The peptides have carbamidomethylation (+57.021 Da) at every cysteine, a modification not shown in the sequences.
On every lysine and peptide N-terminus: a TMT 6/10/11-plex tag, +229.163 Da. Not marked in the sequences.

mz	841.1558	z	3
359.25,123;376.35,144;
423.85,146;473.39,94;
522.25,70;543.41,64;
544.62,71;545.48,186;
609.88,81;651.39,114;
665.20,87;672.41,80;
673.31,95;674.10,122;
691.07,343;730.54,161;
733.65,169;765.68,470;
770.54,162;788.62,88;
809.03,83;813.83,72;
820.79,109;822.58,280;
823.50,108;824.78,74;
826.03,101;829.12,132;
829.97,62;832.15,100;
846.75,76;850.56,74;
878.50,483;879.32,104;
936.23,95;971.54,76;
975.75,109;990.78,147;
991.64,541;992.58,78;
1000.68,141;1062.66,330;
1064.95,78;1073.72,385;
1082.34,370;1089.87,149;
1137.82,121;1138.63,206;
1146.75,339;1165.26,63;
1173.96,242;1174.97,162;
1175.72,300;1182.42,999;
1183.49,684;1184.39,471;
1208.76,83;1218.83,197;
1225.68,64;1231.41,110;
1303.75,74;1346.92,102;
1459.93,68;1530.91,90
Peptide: EYENIIALQENELKK
Est. probability: 99%
Molecular formula: C105[13C]12H192N23[15N]3O34
Calculated monoisotopic mass: 2520.4408 Da
Share of listed intensity explained: 47%
Backbone bonds with an ion: 13 of 14
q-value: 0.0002
From protein: Nucleobindin-2 (NUCB2, P80303)
Residues: 349-363
Organism: Homo sapiens
Order taken from the database: N4-I5
Fragment ions: 991.64 b6 | 878.50 b5 | 1073.72 b14^2 | 1082.34 y14^2 | 1062.66 b7 | 1175.72 b8 | 822.58 y10^2 | 1218.83 y6 | 545.48 y5^2 | 733.65 y2 | 730.54 y8^2 | 1089.87 y5 | 423.85 y3^2 | 376.35 y1 | 1000.68 y13^2 | 359.25 b1 | 674.10 y7^2 | 651.39 b3 | 975.75 y4 | 1346.92 y7 | 936.23 y12^2 | 1530.91 y9 | 665.20 y7-18^2 | 609.88 y6^2 | 992.58 b6 isotope | 846.75 y3 | 1303.75 b9 | 850.56 a5 | 813.83 y10-18^2 | 522.25 b2 | 1459.93 y8

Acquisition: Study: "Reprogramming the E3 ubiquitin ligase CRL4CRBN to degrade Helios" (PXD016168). Source species: Homo sapiens. Conditions of this sample: run type: fraction series; strain: Jurkat; material: cells; health: T-cell acute lymphoblastic leukemia cell line; time: 4 hours; tmt channels: vehicle (DMSO) x3, ALV1 1 µM, ALV2 1 µM; fraction: 16. The sample was digested using trypsin. MS instrument: Orbitrap Fusion Lumos | fragmentation: CID. Expect fragment mass errors of up to 0.5 m/z.